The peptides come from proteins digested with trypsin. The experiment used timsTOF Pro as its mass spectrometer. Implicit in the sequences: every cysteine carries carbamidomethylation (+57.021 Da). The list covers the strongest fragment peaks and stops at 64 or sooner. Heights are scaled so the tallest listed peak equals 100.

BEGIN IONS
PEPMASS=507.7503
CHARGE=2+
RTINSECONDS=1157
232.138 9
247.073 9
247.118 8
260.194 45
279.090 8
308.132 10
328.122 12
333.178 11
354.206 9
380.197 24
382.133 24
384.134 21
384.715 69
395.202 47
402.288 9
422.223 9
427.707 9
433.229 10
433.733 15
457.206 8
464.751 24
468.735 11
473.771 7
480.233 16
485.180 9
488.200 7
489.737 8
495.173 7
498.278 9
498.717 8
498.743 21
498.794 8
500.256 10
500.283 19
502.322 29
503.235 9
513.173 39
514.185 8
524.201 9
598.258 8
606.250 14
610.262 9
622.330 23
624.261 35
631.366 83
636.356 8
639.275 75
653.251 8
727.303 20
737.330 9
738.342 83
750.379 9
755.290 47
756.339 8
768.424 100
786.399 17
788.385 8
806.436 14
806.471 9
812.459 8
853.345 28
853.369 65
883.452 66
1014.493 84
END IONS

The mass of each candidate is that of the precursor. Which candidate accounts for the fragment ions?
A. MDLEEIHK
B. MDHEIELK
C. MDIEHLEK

B, MDHEIELK. The b and y ions that match come to 4 for A, 10 for B and 4 for C.

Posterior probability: 0.98
Identified fragments:
768.424,y6
1014.493,parent
631.366,y5
384.715,y6++
883.452,y7
755.290,b6
260.194,y2
513.173,b4
502.322,y4
382.133,DHE internal
384.134,b3
498.743,parent-H2O++
727.303,a6
433.229,y7-H2O++
485.180,a4
247.073,b2
495.173,b4-H2O